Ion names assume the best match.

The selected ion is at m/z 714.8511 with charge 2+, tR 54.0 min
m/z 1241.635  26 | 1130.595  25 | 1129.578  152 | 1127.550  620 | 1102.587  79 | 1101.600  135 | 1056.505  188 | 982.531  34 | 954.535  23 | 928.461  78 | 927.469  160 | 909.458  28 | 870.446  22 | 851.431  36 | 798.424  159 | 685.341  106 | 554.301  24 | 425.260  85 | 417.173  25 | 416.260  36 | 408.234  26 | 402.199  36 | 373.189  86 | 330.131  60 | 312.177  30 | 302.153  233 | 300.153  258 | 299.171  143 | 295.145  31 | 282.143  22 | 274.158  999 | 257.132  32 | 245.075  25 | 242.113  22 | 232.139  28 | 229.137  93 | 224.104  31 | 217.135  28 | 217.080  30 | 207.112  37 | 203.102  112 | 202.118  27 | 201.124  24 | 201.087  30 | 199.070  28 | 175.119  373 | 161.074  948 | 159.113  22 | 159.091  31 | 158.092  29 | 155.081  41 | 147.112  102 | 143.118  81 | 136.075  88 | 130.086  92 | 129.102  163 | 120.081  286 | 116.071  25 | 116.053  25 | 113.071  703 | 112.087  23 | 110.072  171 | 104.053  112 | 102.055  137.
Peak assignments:
y(1) +R	175.12
y(2) +H	312.18
y(3) +I	425.26
y(4) +E	554.30
y(5) +M	685.34
y(6) +I	798.42
y(7) +E	927.47
y(8) +E	1056.51
y(9) +A	1127.55
b(2) +[Carbamidomethyl]-MI	302.15
b(3) +A	373.19
y(1)-NH3	158.09
y(3)-NH3	408.23
y(7)-H2O	909.46
a(1)	161.07
a(2)	274.16
int(AE)	201.09
int(AEE)	330.13
imm. E	102.06
imm. M	104.05
imm. H	110.07
imm. R-NH3	112.09
Sequence: [Carbamidomethyl]-MIAEEIMEIHR
P(correct): 0.60
Alternatives: other (0.40)

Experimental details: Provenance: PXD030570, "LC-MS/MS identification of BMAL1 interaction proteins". Taxonomy: Homo sapiens. Proteins were subjected to digestion with trypsin. Data were collected with HCD fragmentation on Q Exactive.